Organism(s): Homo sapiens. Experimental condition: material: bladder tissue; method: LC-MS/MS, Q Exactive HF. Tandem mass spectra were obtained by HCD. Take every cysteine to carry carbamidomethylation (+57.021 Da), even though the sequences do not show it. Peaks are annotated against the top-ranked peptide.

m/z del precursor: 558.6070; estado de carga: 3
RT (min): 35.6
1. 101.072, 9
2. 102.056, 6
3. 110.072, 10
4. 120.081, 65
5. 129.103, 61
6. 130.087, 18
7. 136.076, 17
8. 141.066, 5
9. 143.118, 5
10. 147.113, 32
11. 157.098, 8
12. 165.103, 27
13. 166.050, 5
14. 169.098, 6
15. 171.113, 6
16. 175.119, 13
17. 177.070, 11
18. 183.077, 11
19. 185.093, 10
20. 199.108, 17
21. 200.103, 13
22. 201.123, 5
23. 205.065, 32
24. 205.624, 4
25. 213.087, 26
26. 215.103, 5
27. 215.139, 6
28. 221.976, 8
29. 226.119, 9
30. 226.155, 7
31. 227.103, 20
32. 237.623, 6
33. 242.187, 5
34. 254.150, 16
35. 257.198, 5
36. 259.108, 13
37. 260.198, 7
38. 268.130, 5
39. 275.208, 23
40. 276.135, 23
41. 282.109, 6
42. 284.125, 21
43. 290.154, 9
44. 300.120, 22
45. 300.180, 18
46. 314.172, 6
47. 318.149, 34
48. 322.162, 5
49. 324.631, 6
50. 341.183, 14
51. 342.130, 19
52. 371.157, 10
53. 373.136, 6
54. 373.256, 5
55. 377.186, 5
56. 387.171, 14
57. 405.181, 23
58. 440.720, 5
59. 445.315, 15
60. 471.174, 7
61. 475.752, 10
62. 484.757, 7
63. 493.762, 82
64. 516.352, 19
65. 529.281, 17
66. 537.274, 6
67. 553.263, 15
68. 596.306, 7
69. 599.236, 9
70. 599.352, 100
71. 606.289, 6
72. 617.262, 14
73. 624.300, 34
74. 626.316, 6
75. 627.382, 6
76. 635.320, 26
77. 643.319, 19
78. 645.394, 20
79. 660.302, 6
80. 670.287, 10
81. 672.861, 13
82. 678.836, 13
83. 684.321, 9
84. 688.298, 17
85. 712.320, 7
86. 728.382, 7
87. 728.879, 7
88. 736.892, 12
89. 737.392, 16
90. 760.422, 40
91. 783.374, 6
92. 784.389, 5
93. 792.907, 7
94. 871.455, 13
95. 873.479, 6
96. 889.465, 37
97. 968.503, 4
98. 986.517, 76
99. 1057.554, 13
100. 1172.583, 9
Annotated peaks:
y1	147.113
y2	275.208
y4	445.315
y5	516.352
y6	645.394
y7	760.422
y8	889.465
y9	986.517
y9^2+	493.762
y10	1057.554
y10^2+	529.281
y11	1172.583
y12^2+	635.320
y13^2+	678.836
b2	205.065
b3	318.149
b4	405.181
b6	617.262
b7	688.298
y1-H2O	129.103
y1-NH3	130.087
y2-H2O	257.198
y6-H2O	627.382
y8-H2O	871.455
y9-H2O	968.503
y9-H2O^2+	484.757
y12-H2O^2+	626.316
b2-CH4SO	141.066
b3-CH4SO	254.150
b4-CH4SO	341.183
b4-H2O	387.171
b6-CH4SO	553.263
b7-CH4SO	624.300
b7-H2O	670.287
a2	177.070
a3	290.154
a4	377.186
a7	660.302
p-CH4SO^3+	537.274
int. GL-CO	143.118
int. SP-CO	157.098
int. AP	169.098
int. GL	171.113
int. SP	185.093
int. PE-CO	199.108
int. LS	201.123
int. PD	213.087
int. PE	227.103
int. IK	242.187
int. SPD-H2O	282.109
int. PDA	284.125
int. SPD	300.120
int. PED	342.130
int. SPDA	371.157
int. DEAG	373.136
int. PEDE	471.174
int. PEDEAG	599.236
immonium E	102.056
Putative peptide: M[Oxidation]GLSPDAPEDEAGIKK
Match confidence: 99%
Chemical formula: C70H116N18O27S
Mass error: +0.8 ppm
Intensity explained: 65%
Cleavages seen: 13 of 15
Protein match: Acyl-protein thioesterase 2 (LYPLA2, O95372)
Protein positions: 79-94
Order taken from the database: M1-G2, G13-I14